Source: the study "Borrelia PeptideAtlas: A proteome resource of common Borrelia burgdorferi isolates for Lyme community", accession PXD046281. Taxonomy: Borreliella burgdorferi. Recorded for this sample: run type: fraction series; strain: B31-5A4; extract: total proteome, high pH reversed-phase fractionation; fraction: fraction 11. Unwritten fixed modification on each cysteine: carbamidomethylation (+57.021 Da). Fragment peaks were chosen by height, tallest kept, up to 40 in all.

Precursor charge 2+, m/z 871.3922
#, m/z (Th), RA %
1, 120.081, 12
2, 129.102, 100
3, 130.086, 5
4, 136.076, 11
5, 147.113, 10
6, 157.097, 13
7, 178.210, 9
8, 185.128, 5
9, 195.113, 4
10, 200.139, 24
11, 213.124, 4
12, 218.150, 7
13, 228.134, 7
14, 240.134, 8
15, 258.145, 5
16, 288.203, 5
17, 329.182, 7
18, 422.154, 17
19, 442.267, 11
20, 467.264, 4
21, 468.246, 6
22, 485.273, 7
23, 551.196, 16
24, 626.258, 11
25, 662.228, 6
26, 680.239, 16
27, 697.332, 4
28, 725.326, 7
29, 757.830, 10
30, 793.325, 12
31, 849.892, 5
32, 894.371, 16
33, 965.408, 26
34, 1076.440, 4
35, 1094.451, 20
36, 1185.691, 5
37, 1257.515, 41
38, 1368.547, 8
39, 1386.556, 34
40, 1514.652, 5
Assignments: no assignments
Top candidate: no confident match